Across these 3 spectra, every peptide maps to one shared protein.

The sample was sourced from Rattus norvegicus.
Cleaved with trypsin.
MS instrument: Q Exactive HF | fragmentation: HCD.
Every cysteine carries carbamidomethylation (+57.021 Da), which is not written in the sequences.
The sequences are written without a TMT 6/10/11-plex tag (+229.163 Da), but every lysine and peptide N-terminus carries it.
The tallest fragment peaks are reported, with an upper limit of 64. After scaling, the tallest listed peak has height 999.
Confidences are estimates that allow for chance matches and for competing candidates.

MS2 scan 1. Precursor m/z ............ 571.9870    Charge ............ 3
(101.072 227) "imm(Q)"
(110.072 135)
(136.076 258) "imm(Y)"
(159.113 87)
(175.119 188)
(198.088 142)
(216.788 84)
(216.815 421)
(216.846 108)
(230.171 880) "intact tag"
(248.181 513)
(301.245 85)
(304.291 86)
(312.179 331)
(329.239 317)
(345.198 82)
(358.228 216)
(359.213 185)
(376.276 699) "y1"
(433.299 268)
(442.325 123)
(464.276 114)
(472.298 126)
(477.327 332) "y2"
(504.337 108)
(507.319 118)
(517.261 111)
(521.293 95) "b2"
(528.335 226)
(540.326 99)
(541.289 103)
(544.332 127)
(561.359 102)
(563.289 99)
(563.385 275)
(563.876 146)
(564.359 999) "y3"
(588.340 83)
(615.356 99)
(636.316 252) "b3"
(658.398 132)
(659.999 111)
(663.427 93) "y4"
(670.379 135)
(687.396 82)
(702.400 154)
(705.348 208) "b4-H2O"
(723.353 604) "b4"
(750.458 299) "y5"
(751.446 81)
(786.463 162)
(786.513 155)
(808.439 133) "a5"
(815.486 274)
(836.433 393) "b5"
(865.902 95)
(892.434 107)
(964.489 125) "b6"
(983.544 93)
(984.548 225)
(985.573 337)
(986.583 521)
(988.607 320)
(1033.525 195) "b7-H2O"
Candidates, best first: {"YQDSLQSVSTK": "very high"}

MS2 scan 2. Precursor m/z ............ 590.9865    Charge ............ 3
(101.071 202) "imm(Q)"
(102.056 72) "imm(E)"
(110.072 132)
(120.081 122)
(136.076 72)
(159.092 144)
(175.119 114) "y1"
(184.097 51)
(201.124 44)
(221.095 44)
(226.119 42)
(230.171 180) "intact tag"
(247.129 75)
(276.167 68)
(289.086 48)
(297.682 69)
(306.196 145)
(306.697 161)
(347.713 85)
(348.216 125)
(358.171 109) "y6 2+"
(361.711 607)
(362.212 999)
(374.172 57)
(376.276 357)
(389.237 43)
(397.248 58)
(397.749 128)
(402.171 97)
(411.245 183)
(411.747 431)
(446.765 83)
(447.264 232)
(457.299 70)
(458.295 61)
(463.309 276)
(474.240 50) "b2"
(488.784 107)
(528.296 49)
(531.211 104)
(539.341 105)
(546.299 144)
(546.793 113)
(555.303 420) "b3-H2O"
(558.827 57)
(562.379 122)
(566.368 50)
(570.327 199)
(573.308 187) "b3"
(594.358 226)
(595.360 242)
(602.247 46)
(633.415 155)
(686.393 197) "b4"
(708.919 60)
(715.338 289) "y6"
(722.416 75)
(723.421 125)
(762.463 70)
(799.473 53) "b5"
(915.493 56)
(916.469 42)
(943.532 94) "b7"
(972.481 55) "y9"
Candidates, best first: {"EDVILSGLPQAEDR": "very high"}

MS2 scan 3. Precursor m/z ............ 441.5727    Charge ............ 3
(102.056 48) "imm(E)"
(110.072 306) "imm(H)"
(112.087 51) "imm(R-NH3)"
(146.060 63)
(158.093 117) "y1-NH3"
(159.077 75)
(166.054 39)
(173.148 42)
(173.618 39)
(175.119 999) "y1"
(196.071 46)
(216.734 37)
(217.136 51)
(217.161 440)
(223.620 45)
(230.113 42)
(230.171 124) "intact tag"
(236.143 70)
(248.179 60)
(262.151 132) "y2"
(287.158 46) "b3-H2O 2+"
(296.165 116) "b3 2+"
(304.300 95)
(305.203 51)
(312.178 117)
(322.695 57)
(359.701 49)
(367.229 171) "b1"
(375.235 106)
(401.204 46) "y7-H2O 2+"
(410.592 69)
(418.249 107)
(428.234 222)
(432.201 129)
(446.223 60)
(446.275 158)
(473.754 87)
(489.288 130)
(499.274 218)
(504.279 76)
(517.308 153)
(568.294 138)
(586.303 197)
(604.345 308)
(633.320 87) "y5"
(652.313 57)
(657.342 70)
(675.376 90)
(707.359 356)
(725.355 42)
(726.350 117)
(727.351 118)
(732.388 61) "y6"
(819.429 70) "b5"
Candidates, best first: {"HHSVELESR": "very high"}

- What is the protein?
  Spectrin repeat containing nuclear envelope protein 1 (Syne1, A0ABK0LEP2).